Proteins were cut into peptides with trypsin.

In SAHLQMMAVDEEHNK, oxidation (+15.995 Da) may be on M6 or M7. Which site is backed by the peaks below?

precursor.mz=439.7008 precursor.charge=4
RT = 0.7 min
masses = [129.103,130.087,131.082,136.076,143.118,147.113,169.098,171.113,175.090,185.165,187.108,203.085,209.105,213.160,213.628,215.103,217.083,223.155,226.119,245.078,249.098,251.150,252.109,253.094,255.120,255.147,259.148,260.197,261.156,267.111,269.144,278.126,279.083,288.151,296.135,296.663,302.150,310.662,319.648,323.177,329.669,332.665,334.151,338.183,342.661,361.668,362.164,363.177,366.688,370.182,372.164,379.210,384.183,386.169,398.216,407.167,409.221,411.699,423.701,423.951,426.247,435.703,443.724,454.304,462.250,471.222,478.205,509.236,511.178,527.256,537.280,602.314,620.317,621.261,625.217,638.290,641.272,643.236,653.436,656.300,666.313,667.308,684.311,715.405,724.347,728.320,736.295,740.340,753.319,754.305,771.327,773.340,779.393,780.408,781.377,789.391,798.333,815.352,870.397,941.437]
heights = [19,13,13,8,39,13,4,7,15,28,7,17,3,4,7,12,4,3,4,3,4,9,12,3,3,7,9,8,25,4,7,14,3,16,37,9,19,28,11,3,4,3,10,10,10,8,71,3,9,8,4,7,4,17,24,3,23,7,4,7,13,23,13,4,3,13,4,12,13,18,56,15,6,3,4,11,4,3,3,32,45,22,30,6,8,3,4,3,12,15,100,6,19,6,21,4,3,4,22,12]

Compatible with b6++ at 342.661 and b6 at 684.311: M6. Not compatible: M7. The peptide is SAHLQM[Oxidation]MAVDEEHNK, with the modification on M6.

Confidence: firm, 98%
Annotated peaks: 147.113: y1, 261.156: y2, 131.082: y2++, 398.216: y3, 527.256: y4, 656.300: y5, 771.327: y6, 386.169: y6++, 870.397: y7, 435.703: y7++, 941.437: y8, 471.222: y8++, 296.135: b3, 409.221: b4, 537.280: b5, 269.144: b5++, 684.311: b6, 342.661: b6++, 815.352: b7, 129.103: y1-H2O, 130.087: y1-NH3, 638.290: y5-H2O, 319.648: y5-H2O++, 753.319: y6-H2O, 754.305: y6-NH3, 278.126: b3-H2O, 620.317: b6-CH4SO, 666.313: b6-H2O, 334.151: b6-NH3++, 798.333: b7-NH3, 423.701: prec-CH4SO++++, 143.118: int AV-CO, 171.113: int AV, 175.090: int MA-CO, 187.108: int VD-CO, 203.085: int MA, 209.105: int AH, 215.103: int VD, 217.083: int DE-CO, 223.155: int HL-CO, 245.078: int DE, 249.098: int EH-H2O, 251.150: int HL, 252.109: int HN, 267.111: int EH, 279.083: int M[Oxidation]M, 379.210: int HLQ, 511.178: int DEEH, 423.951: prec-CH4SO++++ isotope